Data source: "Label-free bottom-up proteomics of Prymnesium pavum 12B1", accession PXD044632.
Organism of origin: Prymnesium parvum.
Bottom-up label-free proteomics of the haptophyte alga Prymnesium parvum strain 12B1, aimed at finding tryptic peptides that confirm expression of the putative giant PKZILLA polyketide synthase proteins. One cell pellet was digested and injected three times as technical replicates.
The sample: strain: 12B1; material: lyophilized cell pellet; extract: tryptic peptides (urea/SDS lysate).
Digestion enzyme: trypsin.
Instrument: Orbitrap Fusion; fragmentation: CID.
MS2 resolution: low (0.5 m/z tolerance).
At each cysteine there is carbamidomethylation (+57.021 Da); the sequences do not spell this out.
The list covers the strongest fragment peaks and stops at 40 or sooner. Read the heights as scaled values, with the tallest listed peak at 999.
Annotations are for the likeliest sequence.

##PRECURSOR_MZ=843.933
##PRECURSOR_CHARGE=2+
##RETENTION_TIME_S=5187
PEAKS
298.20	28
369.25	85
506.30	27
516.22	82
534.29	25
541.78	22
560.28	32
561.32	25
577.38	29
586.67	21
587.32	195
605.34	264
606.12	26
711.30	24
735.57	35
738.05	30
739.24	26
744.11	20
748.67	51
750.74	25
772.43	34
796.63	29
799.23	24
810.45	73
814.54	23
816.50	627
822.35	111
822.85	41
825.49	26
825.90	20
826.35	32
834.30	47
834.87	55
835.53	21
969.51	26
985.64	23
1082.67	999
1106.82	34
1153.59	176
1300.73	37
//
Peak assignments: b3-H2O 298.20, b4-H2O 369.25, a5 506.30, b5-H2O 516.22, b5 534.29, y10++ 541.78, b6-H2O 587.32, b6 605.34, y7-NH3 772.43, a10 969.51, y9 985.64, y10 1082.67, y11 1153.59, y12 1300.73
Call: SVEAFAPPVVEAESVR
Match probability: 90%
PTMs: none; Chemical formula: C75H119N19O25; Share of listed intensity explained: 57%; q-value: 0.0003; Observed mass: 1685.851 Da; Order not shown by the fragments: S1-A4, P8-R16